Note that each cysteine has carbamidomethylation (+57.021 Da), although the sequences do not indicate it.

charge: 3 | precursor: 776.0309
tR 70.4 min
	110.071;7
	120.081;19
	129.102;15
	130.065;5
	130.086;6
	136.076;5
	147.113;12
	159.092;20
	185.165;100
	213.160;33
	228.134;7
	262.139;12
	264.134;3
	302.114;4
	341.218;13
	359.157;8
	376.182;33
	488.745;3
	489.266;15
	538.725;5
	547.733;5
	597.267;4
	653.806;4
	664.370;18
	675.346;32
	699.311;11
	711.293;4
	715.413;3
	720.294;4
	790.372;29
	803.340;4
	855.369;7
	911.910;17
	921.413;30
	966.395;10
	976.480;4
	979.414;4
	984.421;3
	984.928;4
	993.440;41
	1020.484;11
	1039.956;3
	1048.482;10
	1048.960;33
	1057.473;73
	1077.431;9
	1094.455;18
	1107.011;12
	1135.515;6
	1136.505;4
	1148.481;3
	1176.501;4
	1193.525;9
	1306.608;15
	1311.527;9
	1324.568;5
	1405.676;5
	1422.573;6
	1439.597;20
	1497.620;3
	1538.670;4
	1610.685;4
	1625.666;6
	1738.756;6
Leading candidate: LVQYLRECEDVMDWINDK 99%
Calculated mass: 2325.0770 Da
Precursor mass error: -2.6 ppm
Intensity explained: 72%
Bonds covered: 14 of 17
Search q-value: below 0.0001
Order not shown by the fragments: R6-E9
Fragment annotation: y1-H2O = 129.10, y1-NH3 = 130.09, Imm-Y = 136.08, y1 = 147.11, Imm-W = 159.09, a2 = 185.17, b2 = 213.16, int VQ = 228.13, y2 = 262.14, int DW = 302.11, b3 = 341.22, y3-NH3 = 359.16, y3 = 376.18, y4 = 489.27, b10(2+) = 653.81, y5 = 675.35, y6 = 790.37, y13(2+) = 855.37, y14(2+) = 911.91, y7 = 921.41, y15-NH3(2+) = 984.93, y15(2+) = 993.44, y8 = 1020.48, y16-NH3(2+) = 1048.96, y16(2+) = 1057.47, y17(2+) = 1107.01, y9 = 1135.52, b10 = 1306.61, b11 = 1405.68

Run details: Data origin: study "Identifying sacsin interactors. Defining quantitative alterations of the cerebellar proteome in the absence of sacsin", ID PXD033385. The study covers Homo sapiens and Mus musculus. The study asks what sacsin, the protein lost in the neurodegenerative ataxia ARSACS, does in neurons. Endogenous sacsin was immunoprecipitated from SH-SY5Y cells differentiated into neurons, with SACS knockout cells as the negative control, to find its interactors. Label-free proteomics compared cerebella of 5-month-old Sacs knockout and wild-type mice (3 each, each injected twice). Experimental condition: strain: C57BL/6; material: cerebellum; genotype: wild type; extract: whole tissue lysate (8 M urea); method: Orbitrap Exploris 480. Digestion was done with trypsin. The method of fragmentation was HCD.